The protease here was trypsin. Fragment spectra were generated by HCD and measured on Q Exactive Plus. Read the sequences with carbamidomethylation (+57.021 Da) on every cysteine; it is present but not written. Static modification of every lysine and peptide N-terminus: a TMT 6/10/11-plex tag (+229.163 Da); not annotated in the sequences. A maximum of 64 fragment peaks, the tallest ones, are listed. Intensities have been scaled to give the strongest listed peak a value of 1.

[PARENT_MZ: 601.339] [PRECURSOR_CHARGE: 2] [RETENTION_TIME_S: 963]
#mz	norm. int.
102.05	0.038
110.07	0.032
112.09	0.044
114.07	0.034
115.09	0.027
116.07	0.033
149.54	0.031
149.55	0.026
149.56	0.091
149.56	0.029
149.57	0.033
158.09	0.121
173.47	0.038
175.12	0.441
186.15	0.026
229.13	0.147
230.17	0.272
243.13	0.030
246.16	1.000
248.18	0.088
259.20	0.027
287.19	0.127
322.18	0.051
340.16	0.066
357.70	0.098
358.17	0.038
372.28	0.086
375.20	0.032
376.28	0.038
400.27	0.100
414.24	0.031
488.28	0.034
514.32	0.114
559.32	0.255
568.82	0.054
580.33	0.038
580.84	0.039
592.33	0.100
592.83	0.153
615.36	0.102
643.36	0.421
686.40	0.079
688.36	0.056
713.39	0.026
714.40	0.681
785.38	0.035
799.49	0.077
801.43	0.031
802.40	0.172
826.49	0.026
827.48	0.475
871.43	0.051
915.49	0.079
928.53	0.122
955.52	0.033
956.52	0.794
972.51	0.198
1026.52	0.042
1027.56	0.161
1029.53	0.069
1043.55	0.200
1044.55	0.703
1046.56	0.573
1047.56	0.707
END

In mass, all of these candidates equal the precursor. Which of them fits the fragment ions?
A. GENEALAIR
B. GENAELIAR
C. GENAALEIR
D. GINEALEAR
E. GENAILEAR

The peptide is GINEALEAR (D).

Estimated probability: 99%
Assignments: 246.16 (y(2)), 956.52 (b(7)), 714.40 (b(5)), 827.48 (b(6)), 175.12 (y(1)), 643.36 (b(4)), 230.17 (intact tag), 559.32 (y(5)), 802.40 (y(7)), 1027.56 (b(8)), 592.83 (prec-NH3++), 229.13 (y(2)-NH3), 287.19 (b(1)), 928.53 (a(7)), 158.09 (y(1)-NH3), 514.32 (b(3)), 615.36 (a(4)), 400.27 (b(2)), 592.33 (prec-H2O++), 372.28 (a(2)), 915.49 (y(8)), 686.40 (a(5)), 799.49 (a(6)), 688.36 (y(6)), 112.09 (R-NH3 immonium), 102.05 (E immonium), 358.17 (y(3)-NH3), 785.38 (y(7)-NH3), 488.28 (y(4)), 375.20 (y(3)), 243.13 (int LE), 259.20 (a(1))